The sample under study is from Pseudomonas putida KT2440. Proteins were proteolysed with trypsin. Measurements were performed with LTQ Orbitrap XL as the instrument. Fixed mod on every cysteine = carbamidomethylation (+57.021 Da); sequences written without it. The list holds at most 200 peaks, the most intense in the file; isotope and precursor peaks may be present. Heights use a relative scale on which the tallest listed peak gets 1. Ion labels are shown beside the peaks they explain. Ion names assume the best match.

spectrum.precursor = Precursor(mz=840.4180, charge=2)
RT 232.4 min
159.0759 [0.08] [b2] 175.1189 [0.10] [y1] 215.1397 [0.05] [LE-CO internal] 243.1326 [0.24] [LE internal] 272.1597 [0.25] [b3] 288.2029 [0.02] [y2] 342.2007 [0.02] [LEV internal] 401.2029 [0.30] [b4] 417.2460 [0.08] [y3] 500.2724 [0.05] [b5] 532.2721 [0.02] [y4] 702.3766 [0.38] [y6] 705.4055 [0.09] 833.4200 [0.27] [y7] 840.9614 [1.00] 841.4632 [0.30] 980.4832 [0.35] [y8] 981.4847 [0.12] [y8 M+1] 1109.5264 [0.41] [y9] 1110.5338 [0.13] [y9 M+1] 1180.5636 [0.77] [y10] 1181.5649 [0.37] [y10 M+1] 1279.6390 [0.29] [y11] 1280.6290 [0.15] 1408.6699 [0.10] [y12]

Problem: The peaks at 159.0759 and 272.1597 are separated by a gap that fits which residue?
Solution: Gap 113.0838: leucine or isoleucine (L/I), residue mass 113.0841.

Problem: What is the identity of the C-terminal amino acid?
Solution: R, arginine.

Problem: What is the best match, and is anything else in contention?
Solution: SALEVAEFMGLDELR (99%)